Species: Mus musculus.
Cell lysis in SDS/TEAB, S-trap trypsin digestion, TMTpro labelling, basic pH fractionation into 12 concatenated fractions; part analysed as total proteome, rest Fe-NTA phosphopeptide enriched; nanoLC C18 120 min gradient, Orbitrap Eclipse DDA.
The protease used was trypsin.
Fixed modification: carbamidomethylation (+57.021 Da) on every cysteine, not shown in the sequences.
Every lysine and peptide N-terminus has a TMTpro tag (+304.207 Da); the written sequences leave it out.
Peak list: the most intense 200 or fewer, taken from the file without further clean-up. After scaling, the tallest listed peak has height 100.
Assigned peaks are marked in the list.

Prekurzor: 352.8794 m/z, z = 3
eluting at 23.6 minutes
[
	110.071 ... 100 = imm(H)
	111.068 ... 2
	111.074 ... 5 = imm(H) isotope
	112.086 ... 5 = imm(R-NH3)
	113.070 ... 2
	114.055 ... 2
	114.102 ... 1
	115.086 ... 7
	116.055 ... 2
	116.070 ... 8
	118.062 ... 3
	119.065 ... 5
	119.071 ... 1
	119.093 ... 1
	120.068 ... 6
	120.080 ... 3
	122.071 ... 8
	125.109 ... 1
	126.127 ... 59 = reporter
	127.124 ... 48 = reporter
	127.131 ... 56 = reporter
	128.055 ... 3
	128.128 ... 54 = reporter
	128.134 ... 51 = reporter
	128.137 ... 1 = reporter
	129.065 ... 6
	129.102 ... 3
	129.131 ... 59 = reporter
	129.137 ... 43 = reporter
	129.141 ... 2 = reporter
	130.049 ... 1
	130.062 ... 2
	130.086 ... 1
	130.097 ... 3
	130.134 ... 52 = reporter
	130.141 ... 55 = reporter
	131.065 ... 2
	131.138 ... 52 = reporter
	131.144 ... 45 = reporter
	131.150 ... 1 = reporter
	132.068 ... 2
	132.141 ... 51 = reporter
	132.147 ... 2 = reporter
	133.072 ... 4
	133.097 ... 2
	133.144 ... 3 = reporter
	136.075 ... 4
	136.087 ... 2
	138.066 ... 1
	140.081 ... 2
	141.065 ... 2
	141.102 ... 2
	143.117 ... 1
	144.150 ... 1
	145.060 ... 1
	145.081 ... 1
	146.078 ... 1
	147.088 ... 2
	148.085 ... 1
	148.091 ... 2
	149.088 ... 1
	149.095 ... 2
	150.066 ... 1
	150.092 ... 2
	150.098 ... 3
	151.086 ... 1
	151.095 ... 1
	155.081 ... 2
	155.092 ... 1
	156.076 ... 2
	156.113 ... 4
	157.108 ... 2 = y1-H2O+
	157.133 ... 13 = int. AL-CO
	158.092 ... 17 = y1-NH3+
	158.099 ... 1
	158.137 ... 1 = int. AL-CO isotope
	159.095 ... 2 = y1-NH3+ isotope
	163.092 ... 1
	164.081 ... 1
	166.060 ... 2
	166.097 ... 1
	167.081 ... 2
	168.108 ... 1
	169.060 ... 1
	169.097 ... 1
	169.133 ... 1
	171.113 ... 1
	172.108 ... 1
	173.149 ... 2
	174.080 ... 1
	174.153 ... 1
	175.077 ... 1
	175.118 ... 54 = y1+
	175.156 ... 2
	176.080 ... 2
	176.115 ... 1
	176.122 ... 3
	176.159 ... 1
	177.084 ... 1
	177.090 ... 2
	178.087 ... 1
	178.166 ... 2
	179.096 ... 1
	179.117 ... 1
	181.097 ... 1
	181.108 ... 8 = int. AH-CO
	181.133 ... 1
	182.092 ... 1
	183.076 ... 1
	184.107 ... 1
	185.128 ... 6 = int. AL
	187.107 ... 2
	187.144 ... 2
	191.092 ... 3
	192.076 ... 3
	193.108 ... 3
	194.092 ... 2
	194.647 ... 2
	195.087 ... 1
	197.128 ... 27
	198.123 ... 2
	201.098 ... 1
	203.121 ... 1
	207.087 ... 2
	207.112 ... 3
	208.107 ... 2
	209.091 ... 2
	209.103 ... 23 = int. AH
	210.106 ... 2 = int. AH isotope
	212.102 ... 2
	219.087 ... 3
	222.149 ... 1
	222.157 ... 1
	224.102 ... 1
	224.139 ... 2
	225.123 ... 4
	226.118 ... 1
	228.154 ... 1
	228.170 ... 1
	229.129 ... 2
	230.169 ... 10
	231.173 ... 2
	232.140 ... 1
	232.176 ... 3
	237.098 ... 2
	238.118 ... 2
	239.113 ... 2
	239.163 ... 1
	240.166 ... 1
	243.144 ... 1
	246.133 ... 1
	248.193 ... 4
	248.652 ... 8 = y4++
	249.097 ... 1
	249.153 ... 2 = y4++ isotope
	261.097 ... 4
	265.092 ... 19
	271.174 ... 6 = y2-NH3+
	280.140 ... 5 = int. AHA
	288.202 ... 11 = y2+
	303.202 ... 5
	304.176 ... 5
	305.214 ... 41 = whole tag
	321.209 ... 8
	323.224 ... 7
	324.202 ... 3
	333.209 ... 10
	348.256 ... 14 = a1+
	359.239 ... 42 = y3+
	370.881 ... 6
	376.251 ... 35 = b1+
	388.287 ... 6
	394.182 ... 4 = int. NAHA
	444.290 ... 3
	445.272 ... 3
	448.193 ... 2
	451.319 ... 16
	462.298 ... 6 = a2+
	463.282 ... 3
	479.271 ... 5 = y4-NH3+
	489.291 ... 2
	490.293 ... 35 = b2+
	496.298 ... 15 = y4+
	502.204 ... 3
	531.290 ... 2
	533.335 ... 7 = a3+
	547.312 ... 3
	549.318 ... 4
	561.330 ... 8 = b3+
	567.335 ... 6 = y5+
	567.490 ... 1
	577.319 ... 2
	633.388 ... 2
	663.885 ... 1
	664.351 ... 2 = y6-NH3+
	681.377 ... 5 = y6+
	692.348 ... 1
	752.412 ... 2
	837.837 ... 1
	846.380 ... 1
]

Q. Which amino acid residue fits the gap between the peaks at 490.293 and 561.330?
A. The gap comes to 71.037. The residue that fits is alanine (A), residue mass 71.037.

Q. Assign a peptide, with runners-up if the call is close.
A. {"ANAHALR": 0.99}

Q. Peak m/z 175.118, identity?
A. The peak at m/z 175.118 is assigned to y1+, which represents the last residue (R), charge 1+.

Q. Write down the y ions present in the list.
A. y1, y2, y3, y4, y5 and y6.